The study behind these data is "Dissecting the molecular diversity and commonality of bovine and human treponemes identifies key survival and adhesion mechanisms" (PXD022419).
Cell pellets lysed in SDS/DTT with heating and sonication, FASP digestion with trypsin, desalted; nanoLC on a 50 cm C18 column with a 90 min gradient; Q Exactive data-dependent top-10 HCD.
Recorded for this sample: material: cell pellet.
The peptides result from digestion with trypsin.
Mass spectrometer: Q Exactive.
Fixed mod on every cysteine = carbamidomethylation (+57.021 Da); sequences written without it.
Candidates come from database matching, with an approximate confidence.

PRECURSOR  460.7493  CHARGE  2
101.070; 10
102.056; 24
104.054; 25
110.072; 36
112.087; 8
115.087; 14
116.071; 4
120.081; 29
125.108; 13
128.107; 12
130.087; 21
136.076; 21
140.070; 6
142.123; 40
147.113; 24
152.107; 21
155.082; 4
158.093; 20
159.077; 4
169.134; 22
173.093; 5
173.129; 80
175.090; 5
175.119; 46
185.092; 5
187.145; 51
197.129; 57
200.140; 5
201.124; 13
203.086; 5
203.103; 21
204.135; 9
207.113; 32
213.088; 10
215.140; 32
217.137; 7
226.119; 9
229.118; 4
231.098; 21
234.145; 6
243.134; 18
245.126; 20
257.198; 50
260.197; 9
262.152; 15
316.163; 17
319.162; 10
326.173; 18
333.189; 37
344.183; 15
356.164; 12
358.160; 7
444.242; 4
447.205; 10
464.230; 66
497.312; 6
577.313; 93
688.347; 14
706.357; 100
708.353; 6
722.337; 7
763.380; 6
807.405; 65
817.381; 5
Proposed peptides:
#1 LTELMASR (99%)
Formula: C38H69N11O13S; Monoisotopic mass: 919.4797 Da; Matched intensity: 59%; Backbone bonds with an ion: 7 of 7; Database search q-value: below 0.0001; Source protein: Anaerobic ribonucleoside-triphosphate reductase (HMPREF9195_01533, A0AA87NR67); Protein positions: 73-80; Neutral mass: 919.484 Da; Order not fixed by the main ion series: none
Fragment matches: 706.357: y6; 577.313: y5; 464.230: y4; 807.405: y7; 197.129: b2-H2O; 187.145: a2; 175.119: y1; 333.189: y3; 215.140: b2; 104.054: Imm-M; 102.056: Imm-E; 231.098: int. TE; 203.103: int. TE-CO; 245.126: y2-NH3; 158.093: y1-NH3; 243.134: int. EL; 326.173: b3-H2O; 316.163: y3-NH3; 262.152: y2; 344.183: b3; 688.347: y6-H2O; 447.205: y4-NH3; 213.088: int. TE-H2O; 112.087: Imm-R-NH3; 203.086: int. MA; 175.090: int. MA-CO; 159.077: int. AS